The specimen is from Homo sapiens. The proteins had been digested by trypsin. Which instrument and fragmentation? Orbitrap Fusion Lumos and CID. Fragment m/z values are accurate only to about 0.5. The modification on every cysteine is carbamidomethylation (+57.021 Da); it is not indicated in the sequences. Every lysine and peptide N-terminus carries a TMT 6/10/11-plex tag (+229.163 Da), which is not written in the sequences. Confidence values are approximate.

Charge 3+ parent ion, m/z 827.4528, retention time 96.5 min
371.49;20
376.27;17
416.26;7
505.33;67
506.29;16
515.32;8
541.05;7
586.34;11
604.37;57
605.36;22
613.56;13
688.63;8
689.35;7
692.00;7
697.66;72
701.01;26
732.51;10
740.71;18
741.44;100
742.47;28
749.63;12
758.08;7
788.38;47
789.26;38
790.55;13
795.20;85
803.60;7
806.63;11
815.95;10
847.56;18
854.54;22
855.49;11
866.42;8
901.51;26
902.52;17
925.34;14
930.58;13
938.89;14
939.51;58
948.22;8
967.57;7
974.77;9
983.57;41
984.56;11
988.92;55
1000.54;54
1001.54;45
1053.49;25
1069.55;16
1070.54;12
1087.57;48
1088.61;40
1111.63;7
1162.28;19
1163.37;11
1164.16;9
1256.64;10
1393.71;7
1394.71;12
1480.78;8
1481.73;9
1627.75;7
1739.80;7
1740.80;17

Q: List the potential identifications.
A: {"GEVASDLVSPANQELHVEK": 0.99}

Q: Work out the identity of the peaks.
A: 371.49 y4^2; 376.27 y1; 416.26 b2; 505.33 y2; 506.29 y2+i; 515.32 b3; 586.34 b4; 604.37 y3; 605.36 y3+i; 613.56 y8^2; 697.66 y10^2; 740.71 y11^2 or b13-H2O^2; 741.44 y4; 742.47 y4+i; 749.63 b13^2; 788.38 b6; 790.55 y12^2; 854.54 y5; 855.49 y5+i; 901.51 b7; 902.52 b7+i; 938.89 b16^2; 948.22 y15^2; 983.57 y6; 984.56 y6+i; 988.92 b17^2; 1000.54 b8; 1053.49 b18^2; 1069.55 b9-H2O; 1070.54 b9-H2O+i; 1087.57 b9; 1088.61 b9+i; 1111.63 y7; 1393.71 y10; 1480.78 y11; 1481.73 y11+i; 1739.80 b15

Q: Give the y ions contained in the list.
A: y1, y2, y3, y4, y5, y6, y7, y8, y10, y11, y12 and y15.

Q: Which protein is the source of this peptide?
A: Transcription factor 20 (TCF20, Q9UGU0), residues 1410 to 1428.